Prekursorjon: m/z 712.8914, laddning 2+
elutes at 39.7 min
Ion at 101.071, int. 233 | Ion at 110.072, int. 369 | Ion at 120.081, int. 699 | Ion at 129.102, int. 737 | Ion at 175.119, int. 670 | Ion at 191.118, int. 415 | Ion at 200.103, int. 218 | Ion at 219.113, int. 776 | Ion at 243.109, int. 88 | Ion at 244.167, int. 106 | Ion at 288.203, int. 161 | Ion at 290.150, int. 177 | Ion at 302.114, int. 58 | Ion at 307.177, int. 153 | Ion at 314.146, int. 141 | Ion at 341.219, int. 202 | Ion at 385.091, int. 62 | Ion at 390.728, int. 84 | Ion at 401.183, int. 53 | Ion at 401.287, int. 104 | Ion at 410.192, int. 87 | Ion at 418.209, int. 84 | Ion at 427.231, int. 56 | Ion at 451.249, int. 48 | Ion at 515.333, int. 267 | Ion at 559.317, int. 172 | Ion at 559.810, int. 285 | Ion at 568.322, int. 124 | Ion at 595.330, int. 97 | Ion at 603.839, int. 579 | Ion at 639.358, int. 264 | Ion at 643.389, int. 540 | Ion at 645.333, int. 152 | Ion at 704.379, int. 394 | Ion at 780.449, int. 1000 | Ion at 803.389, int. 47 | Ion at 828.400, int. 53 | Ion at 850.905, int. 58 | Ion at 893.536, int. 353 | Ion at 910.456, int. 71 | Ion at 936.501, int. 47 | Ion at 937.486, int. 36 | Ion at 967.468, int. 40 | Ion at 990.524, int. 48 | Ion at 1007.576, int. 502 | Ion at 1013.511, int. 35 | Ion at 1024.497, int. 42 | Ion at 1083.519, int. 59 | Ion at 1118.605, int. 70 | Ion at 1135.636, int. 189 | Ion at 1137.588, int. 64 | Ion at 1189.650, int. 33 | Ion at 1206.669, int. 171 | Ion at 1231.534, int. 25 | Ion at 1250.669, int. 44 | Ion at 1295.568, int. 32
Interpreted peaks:
y1	175.119
y2	288.203
y3	401.287
y4	515.333
y5	643.389
y6	780.449
y6^2	390.728
y7	893.536
y8	1007.576
y9	1135.636
y9^2	568.322
y10	1206.669
y10^2	603.839
y11^2	639.358
b2	219.113
b3	290.150
b4	418.209
b6	645.333
b8	910.456
b9	1024.497
b10	1137.588
b11	1250.669
y9-17	1118.605
y9-17^2	559.810
y10-17	1189.650
y10-17^2	595.330
b4-17	401.183
a2	191.118
precursor-17^2	704.379
int(AQ)	200.103
int(QN)	243.109
int(AQN)	314.146
int(NLI)	341.219
int(AQNL)	427.231
Imm-Q	101.071
Imm-H	110.072
Imm-F	120.081
Putative peptide: FAAQNLHQNLIR
Assignment confidence: high, 99%
Runners-up: none
Modified residues: none
Formula: C63H101N21O17
Theoretical neutral mass: 1423.7684 Da
Mass error: -0.1 ppm
Share of listed intensity explained: 84%
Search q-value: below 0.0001
From protein: Integrin-linked kinase-associated serine/threonine phosphatase 2C (Ilkap, Q8R0F6)
Residues: 162-173
Protein's organism: Mus musculus
Precursor neutral mass: 1423.768 Da

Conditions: The material is from Mus musculus. Sample conditions: material: nuclear extract; extract: GFP-trap immunoprecipitate. The protease here was trypsin. Fragmentation by HCD; spectra measured on Q Exactive HF-X.